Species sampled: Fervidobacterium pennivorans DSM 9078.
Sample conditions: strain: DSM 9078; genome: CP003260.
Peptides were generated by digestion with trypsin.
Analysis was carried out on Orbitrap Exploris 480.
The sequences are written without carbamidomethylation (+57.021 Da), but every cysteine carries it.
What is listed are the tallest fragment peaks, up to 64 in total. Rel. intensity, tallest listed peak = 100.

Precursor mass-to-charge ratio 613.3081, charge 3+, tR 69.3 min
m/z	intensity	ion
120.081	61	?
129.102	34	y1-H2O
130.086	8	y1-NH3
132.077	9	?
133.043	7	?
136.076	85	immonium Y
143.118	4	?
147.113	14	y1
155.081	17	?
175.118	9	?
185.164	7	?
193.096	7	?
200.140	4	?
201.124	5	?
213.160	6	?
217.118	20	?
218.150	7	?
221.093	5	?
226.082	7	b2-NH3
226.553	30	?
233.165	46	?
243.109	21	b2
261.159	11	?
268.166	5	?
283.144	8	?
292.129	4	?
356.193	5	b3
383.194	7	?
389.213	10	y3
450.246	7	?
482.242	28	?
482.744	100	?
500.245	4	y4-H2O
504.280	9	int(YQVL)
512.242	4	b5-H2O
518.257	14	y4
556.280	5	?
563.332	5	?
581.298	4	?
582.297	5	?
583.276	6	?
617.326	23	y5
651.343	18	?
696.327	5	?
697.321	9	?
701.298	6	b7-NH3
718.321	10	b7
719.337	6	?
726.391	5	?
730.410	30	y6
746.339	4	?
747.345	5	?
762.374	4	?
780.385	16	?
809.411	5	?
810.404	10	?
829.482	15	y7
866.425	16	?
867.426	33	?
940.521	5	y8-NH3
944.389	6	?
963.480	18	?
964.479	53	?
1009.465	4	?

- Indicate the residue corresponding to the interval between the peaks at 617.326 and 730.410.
  The gap is 113.084, which matches leucine or isoleucine (L/I), residue mass 113.084.

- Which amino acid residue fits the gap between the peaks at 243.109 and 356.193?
  gap=113.084; residue=leucine or isoleucine (L/I); residue mass=113.084

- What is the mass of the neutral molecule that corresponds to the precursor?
  1836.902 Da = 3 × (m/z − 1.00728).

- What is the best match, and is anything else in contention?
  NQLSSMGYQVLVENQK
Probability correct: 0.99
Probably co-isolated: LFPGLDEAYAK (2+, m/z 612.32): y2 218.150, b2 261.159, y5 581.298, y7 809.411, y8 866.425, y9 963.480